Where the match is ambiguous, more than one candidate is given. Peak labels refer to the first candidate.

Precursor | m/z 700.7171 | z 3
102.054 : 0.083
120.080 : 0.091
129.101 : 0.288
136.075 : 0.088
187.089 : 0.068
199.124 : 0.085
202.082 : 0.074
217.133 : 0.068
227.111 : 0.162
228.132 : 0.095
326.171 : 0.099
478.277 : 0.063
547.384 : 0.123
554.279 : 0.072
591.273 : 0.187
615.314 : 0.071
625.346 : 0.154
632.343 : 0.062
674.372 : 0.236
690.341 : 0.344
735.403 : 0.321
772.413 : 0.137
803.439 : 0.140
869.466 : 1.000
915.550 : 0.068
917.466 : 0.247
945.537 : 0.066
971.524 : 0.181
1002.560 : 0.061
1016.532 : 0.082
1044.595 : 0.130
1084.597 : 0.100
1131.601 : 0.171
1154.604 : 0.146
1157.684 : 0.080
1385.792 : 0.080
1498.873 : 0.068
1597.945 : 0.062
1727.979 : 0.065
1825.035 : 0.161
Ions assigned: y5+ = 591.273 | y6+ = 690.341 | y8+ = 917.466 | y9+ = 1016.532 | b9+ = 971.524 | b10+ = 1084.597 | immonium E = 102.054
Best candidate: IKPGMTLTEIVNIVEDATR
Probability correct: 90%
Alternatives: none
Modifications: none | Formula: C91H158N24O30S | Share of listed intensity explained: 21% | Cleavages seen: 5 of 18 | Precursor neutral mass: 2099.129 Da | Order taken from the database: I1-E9, N12-I13, E15-R19
Probable second peptide in the scan: LPLPADQPIGEVPFFFGVR/3 at m/z 700.38, with y4+ = 478.277 | y5+ = 625.346 | b7+ = 735.403 | y6+ = 772.413 | y7+ = 869.466 | b9+ = 945.537 | b10+ = 1002.560 | b11+ = 1131.601 | y10+ = 1154.604

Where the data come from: Digest: trypsin.